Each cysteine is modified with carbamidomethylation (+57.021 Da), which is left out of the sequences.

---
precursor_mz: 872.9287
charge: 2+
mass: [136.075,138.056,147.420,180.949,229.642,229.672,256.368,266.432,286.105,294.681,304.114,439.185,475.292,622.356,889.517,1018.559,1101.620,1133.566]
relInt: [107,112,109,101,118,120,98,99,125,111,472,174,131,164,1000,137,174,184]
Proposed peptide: TSDYIM(ox)EPGIFSQLK (90%)
Modifications: oxidation on M6
Elemental formula: C78H121N17O26S
Mass error: +2.2 ppm
Bonds covered: 5 of 14
Taxon: Trichoplusia ni
Order not shown by the fragments: T1-D3, Y4-M6, P8-I10, S12-K15
Marked peaks:
136.075 imm. Y
286.105 b3-H2O
304.114 b3
475.292 y4
622.356 y5
889.517 y8
1018.559 y9

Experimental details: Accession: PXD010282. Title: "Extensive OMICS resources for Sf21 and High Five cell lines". Organisms in this study: Spodoptera frugiperda and Trichoplusia ni. Sample details: strain: High Five; material: cells; extract: tryptic peptides, high pH reversed-phase prefractionated; method: MaxQuant Andromeda peak list, HCD FTMS. Digestion enzyme: trypsin. Fragments with a clear isotope pattern were recalculated as singly charged ions.